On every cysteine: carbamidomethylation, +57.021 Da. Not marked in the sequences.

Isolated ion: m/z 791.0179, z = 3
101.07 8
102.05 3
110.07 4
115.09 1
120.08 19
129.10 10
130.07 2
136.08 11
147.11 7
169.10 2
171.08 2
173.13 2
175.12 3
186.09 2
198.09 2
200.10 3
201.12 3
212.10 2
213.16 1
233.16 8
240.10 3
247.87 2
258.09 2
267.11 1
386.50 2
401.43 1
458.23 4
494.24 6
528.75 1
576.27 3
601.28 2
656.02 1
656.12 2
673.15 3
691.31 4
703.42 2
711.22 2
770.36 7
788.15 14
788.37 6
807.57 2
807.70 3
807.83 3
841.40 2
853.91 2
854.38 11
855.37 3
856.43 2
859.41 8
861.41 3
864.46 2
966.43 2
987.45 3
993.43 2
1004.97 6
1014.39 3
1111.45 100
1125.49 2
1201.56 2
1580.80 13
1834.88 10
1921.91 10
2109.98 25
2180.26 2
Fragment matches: 175.12 -> y1 +R; 576.27 -> y5; 691.31 -> y6 +D; 854.38 -> y7 +Y; 1014.39 -> y8 +C; 1111.45 -> y9 +P; 494.24 -> b4; 788.37 -> b6 +FF; 859.41 -> b7 +A; 987.45 -> b8 +Q; 240.10 -> b2-H2O; 770.36 -> b6-H2O; 841.40 -> b7-H2O; 528.75 -> b9-H2O++; 102.05 -> a1; 200.10 -> internal AQ; 258.09 -> internal PC; 101.07 -> immonium Q; 110.07 -> immonium H; 120.08 -> immonium F; 136.08 -> immonium Y
Likeliest peptide: EQVHFFAQSSVPCYDENTGR - near certain, 99%
Molecular formula: C102H147N29O35S
Theoretical neutral mass: 2370.0335 Da
Precursor error: -0.7 ppm
Explained intensity: 55%
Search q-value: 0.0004
Source protein: UDP-N-acetylglucosamine diphosphorylase (Tb11.02.0120, Q386Q8)
Species: Trypanosoma brucei
Neutral mass: 2370.032 Da
Order not shown by the fragments: E1-H4, S9-V11, E16-G19

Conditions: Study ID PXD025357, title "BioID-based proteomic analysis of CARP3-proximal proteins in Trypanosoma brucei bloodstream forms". Sample: Trypanosoma brucei. Recorded for this sample: material: cells; time: bloodstream form. Peptides were produced with trypsin as the protease. Data were collected on Q Exactive. Processing: isotope clusters collapsed and converted to charge 1; other peaks left as measured.